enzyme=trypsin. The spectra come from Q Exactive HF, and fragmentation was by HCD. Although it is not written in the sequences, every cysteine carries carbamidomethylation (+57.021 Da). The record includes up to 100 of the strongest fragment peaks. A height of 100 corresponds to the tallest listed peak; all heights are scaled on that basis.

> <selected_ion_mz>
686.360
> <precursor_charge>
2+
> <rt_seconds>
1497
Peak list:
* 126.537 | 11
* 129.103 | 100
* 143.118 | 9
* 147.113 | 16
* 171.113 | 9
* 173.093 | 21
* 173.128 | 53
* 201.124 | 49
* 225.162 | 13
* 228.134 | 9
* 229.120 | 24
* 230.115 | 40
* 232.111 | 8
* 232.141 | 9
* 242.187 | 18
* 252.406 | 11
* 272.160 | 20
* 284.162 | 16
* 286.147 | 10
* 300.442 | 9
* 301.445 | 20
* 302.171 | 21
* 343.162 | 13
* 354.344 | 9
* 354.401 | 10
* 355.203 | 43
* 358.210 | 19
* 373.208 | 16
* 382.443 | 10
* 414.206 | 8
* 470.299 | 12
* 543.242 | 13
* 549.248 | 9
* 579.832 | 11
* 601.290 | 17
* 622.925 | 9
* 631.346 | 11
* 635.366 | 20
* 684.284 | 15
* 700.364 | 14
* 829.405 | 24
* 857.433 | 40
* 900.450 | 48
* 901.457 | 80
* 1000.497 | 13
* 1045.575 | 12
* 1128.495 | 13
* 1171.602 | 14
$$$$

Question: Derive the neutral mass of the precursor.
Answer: Evaluating 2 × (m/z − 1.00728) gives 1370.705 Da.

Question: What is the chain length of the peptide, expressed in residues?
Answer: Its length is 13 residues.

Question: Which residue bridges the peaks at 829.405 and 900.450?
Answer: The residue mass of alanine (A) is 71.037, which matches the gap of 71.045.

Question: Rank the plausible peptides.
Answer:
1. SITAVAEVNEKPN (prob. 99%)

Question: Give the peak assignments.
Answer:
a2	173.128
b2	201.124
y8	900.450
b4-H2O	355.203
y2	230.115
y7	829.405
b3	302.171
internal TAV	272.160
y3	358.210
y5	601.290
b3-H2O	284.162
b4	373.208
y11	1171.602
y6	700.364
internal EVN	343.162